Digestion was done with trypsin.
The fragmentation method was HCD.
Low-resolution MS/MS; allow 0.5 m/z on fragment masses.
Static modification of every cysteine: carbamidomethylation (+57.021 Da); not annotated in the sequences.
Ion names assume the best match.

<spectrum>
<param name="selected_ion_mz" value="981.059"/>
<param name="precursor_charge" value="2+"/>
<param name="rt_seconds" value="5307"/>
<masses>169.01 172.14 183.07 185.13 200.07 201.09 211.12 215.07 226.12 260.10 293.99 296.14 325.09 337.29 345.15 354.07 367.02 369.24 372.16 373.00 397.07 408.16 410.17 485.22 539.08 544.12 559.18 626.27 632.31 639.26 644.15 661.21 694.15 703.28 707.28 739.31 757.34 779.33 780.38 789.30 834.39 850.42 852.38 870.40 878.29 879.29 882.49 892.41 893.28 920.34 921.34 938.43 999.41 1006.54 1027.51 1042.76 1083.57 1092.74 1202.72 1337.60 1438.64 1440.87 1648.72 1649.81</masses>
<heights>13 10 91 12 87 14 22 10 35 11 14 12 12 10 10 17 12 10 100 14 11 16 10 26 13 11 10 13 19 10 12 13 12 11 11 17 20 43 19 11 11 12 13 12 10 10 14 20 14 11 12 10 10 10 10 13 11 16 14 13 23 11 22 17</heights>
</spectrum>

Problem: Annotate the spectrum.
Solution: 372.16 = y3; 485.22 = y4; 632.31 = y5; 779.33 = y6; 892.41 = y7; 1337.60 = y12; 1438.64 = y13; 1648.72 = y15; 200.07 = b2; 410.17 = b4; 354.07 = y3-H2O; 183.07 = b2-NH3; 296.14 = b3-NH3; 852.38 = b9-NH3; 938.43 = b10-H2O; 172.14 = a2; 373.00 = y3 M+1; 780.38 = y6 M+1; 893.28 = y7 M+1; 1649.81 = y15 M+1

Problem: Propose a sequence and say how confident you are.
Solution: AQLPLTGSTSIIFFLPQK
Conf.: very high, 99%

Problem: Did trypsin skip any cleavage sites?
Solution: It has none.

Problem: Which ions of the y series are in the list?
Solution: y3, y4, y5, y6, y7, y12, y13 and y15.

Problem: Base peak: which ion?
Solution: m/z 372.16, ion y3, the last 3 residues (PQK), charge 1+.

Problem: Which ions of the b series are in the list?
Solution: b2 and b4.